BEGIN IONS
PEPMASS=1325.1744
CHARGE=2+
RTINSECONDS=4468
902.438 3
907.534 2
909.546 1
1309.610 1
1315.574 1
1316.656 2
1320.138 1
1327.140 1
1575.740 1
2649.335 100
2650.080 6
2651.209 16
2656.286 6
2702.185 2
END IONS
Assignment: SM[Oxidation]GQVGLGGVPGDGFGAAPAPPPIQTVR
Conf.: possible
Measured neutral mass: 2648.334 Da
Interpreted peaks: 902.438 [b10+] | 907.534 [y8+] | 1316.656 [precursor-NH3++] | 2649.335 [precursor+]

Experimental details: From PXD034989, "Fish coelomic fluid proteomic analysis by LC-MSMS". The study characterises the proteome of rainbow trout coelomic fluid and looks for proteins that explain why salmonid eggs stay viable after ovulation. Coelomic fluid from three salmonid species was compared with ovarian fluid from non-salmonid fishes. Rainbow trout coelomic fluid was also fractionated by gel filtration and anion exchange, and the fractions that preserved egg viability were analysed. The proteins were cleaved with trypsin. Instrument of acquisition: timsTOF Pro.